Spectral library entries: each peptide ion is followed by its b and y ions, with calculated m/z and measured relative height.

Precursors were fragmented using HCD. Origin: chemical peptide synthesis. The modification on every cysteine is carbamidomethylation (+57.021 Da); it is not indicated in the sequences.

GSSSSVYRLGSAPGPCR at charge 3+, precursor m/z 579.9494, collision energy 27
145.061 150 <b2>
168.078 10 <y2++>
175.119 40 <y1>
232.093 10 <b3>
293.642 759 <y5++>
319.125 20 <b4>
329.160 40 <y6++>
406.157 20 <b5>
412.698 20 <b8++>
432.202 80 <y3>
469.241 10 <b9++>
489.224 140 <y4>
505.225 10 <b6>
535.780 110 <y10++>
541.267 30 <b11++>
576.786 40 <b12++>
586.277 999 <y5>
617.311 719 <y11++>
657.314 50 <y6>
666.846 509 <y12++>
710.362 919 <y13++>
744.346 60 <y7>
753.878 659 <y14++>
797.394 629 <y15++>
801.367 60 <y8>
824.390 30 <b8>
914.451 40 <y9>
937.474 30 <b9>
994.495 20 <b10>
1081.527 20 <b11>
1152.564 100 <b12>

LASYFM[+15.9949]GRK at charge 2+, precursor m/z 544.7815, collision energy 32
147.113 150 <y1>
185.128 829 <b2>
272.160 280 <b3>
327.673 180 <y5++>
360.235 180 <y3>
409.205 270 <y6++>
452.721 999 <y7++>
471.729 20 <b8++>
488.239 759 <y8++>
507.271 250 <y4>
654.339 649 <y5>
817.403 310 <y6>
904.435 919 <y7>
942.450 30 <b8>
975.472 260 <y8>

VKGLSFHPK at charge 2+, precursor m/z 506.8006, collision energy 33
147.113 170 <y1>
228.171 80 <b2>
244.166 350 <y2>
285.192 20 <b3>
381.224 110 <y3>
457.266 390 <y8++>
528.293 40 <y4>
615.325 130 <y5>
728.409 70 <y6>
769.436 80 <b7>
785.430 999 <y7>
913.525 60 <y8>

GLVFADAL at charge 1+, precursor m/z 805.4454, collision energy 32
132.102 20 <y1>
171.113 310 <b2>
203.139 100 <y2>
270.181 999 <b3>
417.250 110 <b4>
488.287 70 <b5>
536.271 100 <y5>
603.314 70 <b6>
674.351 40 <b7>